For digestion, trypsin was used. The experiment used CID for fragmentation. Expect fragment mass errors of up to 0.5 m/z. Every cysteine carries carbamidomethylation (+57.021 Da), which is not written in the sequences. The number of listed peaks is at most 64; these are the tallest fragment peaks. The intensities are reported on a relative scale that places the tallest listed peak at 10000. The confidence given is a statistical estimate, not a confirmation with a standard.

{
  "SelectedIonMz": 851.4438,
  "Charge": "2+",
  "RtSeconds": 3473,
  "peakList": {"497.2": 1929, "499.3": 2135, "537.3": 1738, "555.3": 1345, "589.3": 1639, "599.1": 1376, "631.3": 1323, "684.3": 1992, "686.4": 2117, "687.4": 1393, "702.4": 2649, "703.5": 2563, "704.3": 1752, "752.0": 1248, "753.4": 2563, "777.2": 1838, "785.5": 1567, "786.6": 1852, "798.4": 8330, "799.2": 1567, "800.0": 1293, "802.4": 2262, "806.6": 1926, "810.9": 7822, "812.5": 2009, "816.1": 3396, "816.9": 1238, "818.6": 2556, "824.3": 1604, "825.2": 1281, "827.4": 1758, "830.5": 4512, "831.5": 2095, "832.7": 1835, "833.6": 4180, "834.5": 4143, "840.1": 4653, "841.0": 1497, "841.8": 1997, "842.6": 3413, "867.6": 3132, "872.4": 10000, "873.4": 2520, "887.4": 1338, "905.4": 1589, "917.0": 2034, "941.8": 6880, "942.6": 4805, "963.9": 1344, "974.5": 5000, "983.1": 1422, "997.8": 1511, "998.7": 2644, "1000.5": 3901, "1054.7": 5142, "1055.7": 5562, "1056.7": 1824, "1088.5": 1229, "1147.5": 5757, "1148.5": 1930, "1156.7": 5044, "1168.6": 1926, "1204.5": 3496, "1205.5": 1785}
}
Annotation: 872.4 y10; 1147.5 y12; 830.5 b8; 1000.5 y11; 842.6 p-H2O²⁺; 702.4 b7; 998.7 b10; 873.4 y10+i; 802.4 a8; 831.5 b8+i; 812.5 b8-H2O; 684.3 b7-H2O; 1148.5 y12+i; 704.3 y8; 537.3 b6-H2O; 555.3 b6
Match: GTVALLFQPAEEGGGGAK
Confidence: high, 90%
Modifications: none
Elemental formula: C75H120N20O25
Monoisotopic mass: 1700.8733 Da
Precursor mass error: -0.2 ppm
Cleavages seen: 4 of 17